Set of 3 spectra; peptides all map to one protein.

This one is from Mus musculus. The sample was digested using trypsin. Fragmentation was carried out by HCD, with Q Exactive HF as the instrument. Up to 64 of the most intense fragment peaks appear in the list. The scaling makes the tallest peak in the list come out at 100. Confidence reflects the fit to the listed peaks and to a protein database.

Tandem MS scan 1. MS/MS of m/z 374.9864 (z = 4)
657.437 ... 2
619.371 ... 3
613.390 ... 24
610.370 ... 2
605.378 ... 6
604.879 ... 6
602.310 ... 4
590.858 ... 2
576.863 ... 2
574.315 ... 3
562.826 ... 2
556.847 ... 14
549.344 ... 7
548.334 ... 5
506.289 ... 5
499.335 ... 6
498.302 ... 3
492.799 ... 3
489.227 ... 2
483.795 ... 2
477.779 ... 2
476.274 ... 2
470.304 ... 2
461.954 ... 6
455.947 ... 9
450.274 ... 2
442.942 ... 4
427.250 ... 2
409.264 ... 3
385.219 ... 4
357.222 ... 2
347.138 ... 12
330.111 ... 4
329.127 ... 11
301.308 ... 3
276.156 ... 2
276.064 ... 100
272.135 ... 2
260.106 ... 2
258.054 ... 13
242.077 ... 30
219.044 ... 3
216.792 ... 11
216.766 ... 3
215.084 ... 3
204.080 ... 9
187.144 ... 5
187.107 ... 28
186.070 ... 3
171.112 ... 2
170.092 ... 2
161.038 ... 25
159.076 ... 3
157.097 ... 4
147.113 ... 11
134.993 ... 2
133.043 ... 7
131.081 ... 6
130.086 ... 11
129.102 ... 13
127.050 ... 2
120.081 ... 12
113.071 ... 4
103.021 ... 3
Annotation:
129.10 y1-H2O
130.09 y1-NH3
147.11 y1
171.11 b2
187.14 y3++
385.22 IDR internal
409.26 y10+++
442.94 y11+++
461.95 y12+++
498.30 IDRI internal
499.34 y8++
548.33 y9-NH3++
556.85 y9++
562.83 b10++
604.88 y10-NH3++
605.38 y10-NH3++ iso1
610.37 b11-H2O++
613.39 y10++
619.37 b11++
657.44 y5
Possible peptides:
1. LGTIDRIAQRIIK 99%

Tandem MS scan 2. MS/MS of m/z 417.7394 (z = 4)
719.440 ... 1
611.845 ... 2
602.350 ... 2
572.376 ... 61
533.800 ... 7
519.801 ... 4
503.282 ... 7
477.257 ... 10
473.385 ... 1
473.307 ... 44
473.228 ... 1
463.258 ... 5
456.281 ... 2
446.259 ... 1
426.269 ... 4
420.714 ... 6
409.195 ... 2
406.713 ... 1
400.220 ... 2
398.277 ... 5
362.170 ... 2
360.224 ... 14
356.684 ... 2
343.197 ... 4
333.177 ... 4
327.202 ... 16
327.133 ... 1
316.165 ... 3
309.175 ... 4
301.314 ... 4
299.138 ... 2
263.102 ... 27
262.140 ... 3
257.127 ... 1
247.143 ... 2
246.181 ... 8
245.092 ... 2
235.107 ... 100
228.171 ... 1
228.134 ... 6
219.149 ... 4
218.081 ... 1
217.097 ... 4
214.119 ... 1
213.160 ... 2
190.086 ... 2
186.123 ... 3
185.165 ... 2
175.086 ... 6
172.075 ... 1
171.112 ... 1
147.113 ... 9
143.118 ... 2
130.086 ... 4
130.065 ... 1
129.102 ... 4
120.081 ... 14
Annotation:
120.08 imm. F
129.10 y1-H2O
130.09 y1-NH3
147.11 y1
262.14 y2
333.18 y3
356.68 b5++
409.20 b3
420.71 b6++
446.26 y4
477.26 b7++
503.28 y5
533.80 b8++
602.35 y6
611.85 b10++
Possible peptides:
1. RHDFRQLLVGLADK 99%

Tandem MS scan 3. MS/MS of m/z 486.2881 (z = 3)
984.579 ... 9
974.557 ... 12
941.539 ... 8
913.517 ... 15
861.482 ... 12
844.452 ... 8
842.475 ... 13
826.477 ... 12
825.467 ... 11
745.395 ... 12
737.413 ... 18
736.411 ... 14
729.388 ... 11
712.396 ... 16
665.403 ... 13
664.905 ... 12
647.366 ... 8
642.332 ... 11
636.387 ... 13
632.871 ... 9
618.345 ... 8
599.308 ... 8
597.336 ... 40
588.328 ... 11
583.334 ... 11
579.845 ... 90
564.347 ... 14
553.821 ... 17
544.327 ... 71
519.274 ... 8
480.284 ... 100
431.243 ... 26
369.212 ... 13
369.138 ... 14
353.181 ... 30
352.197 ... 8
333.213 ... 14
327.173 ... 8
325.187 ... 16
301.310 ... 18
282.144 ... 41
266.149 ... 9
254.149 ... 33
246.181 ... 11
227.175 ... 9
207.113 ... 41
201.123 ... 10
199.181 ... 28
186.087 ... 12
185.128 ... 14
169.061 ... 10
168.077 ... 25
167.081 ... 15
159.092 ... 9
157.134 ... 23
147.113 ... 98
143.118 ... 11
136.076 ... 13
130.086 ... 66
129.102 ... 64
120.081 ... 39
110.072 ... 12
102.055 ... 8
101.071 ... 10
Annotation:
101.07 a1
102.06 imm. E
129.10 y1-H2O
130.09 y1-NH3
147.11 y1
157.13 IA-CO internal
168.08 b2-H2O
169.06 b2-NH3
185.13 IA internal
186.09 b2
199.18 LL-CO internal
201.12 LS internal
227.18 LL internal
246.18 y2
282.14 b3-NH3
333.21 y3
352.20 b4-H2O
353.18 b4-NH3
431.24 y8++
480.28 parent-H2O+++
519.27 y5
544.33 y10++
553.82 b11-H2O++
579.85 y11++
597.34 b12-H2O++
618.35 y6
636.39 y12++
647.37 b13-NH3++
665.40 b7-H2O
844.45 y8-NH3
861.48 y8
974.56 y9
Possible peptides:
1. QGIALLSRVGESVK 99%

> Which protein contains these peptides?
Sorting nexin-30 (Snx30, Q8CE50).

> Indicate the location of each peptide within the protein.
QGIALLSRVGESVK (214-227), LGTIDRIAQRIIK (256-268), RHDFRQLLVGLADK (398-411).

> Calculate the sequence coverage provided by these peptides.
9% coverage, from 41 of 437 residues.